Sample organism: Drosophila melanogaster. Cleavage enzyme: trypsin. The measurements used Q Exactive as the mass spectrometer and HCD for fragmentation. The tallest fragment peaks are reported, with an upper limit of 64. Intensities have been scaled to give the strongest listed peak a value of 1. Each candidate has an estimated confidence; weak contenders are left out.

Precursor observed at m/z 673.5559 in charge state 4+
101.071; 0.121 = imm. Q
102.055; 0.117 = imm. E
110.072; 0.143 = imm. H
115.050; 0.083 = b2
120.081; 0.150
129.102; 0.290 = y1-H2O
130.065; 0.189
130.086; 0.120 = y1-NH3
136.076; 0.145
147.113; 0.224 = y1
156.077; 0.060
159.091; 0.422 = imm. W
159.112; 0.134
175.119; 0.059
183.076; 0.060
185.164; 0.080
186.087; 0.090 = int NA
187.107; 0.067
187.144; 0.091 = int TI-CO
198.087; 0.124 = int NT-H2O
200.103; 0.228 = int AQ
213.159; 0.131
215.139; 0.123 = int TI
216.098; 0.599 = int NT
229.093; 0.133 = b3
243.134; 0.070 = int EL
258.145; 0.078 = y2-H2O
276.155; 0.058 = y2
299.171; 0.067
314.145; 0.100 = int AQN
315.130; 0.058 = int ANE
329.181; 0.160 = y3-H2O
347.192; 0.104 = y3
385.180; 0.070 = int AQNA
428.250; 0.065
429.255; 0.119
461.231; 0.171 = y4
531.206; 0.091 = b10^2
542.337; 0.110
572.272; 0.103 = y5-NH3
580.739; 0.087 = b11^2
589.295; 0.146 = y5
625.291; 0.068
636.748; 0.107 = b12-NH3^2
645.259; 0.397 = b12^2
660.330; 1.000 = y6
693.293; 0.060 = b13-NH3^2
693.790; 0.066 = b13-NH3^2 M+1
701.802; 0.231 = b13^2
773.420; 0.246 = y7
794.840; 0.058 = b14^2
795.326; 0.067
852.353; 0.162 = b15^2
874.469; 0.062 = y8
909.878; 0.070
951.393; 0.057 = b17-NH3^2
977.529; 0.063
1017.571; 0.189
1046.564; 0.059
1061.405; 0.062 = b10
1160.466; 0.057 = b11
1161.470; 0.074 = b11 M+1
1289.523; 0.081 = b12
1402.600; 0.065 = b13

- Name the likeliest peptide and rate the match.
  GGNANEDHHEVELWDNTIAQNAEK (prob. 99%)

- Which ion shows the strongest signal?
  m/z 660.330 corresponds to y6, i.e. the last 6 residues (AQNAEK), charge 1+.

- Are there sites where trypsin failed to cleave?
  None present.